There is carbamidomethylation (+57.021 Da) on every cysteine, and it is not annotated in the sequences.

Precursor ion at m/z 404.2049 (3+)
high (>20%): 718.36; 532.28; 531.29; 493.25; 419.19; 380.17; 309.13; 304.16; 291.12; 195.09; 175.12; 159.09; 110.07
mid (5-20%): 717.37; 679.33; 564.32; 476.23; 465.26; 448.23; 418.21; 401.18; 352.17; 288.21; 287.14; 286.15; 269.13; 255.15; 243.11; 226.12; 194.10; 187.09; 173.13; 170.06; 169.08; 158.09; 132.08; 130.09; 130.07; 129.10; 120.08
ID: HGNALWLN(+0.98)ER [99%]
Modified residues: deamidation on N8
Theoretical neutral mass: 1209.5891 Da
Precursor error: +3.1 ppm
Matched intensity: 75%
Taxon: Homo sapiens
Precursor neutral mass: 1209.593 Da
Stretches of unproven order: H1-G2
Fragment annotation:
| m/z | ion |
|---|---|
| 110.07 | Imm-H |
| 158.09 | y1-NH3 |
| 159.09 | Imm-W |
| 175.12 | y1 |
| 195.09 | b2 |
| 243.11 | int GNA |
| 286.15 | y2-H2O |
| 287.14 | y2-NH3 |
| 291.12 | b3-H2O |
| 304.16 | y2 |
| 309.13 | b3 |
| 352.17 | a4 |
| 380.17 | b4 |
| 401.18 | y3-H2O |
| 419.19 | y3 |
| 465.26 | a5 |
| 476.23 | b5-NH3 |
| 493.25 | b5 |
| 532.28 | y4 |
| 679.33 | b6 |
| 718.36 | y5 |

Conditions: The sample under study is from Homo sapiens. Protein digestion was performed with trypsin. For these spectra the fragmentation method was HCD.